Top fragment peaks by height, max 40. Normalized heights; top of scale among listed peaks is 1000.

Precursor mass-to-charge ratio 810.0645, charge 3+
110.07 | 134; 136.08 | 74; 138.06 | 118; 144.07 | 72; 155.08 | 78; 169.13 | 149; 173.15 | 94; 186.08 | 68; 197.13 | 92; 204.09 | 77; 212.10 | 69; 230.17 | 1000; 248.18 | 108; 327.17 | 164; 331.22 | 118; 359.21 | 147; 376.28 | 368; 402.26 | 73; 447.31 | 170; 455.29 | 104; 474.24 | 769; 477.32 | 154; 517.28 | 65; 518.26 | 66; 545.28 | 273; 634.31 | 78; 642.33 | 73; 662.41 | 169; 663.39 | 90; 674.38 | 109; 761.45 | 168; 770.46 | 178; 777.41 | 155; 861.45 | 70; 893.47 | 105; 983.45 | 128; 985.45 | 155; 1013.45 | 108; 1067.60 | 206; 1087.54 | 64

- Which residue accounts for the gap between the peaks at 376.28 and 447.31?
  The gap amounts to 71.03; the matching residue is alanine (A) at residue mass 71.04.

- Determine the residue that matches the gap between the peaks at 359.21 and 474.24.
  Measured gap 115.03 versus residue mass 115.03: a match to aspartate (D).

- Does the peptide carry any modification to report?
  Yes. Modification(s): a TMT 6/10/11-plex tag on the N-terminus, a TMT 6/10/11-plex tag on K8, phosphorylation on S10 and a TMT 6/10/11-plex tag on K15.

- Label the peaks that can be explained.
  230.17 tag ion, 474.24 b2, 376.28 y1, 545.28 b3, 447.31 y2, 777.41 parent-H3PO4^3, 359.21 b1, 983.45 b7, 331.22 a1, 674.38 y8-H3PO4^2, 893.47 y12-H3PO4^2, 663.39 y4, 642.33 b4, 861.45 y6-H3PO4, 517.28 a3

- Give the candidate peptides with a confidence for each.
  [TMT6plex]-EDAPPEDK[TMT6plex]ES[Phospho]ESEAK[TMT6plex] (confidence 90%) or [TMT6plex]-EDAPPEDK[TMT6plex]ESES[Phospho]EAK[TMT6plex] (confidence 5%)

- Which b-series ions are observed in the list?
  b1, b2, b3, b4 and b7.

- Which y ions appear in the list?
  y1, y2 and y4.

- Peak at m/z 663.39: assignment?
  m/z 663.39 represents y4, namely the last 4 residues (SEAK), charge 1+.

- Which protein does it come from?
  Phosphatidate cytidylyltransferase 2 (Cds2, Q99L43), residues 11 to 25.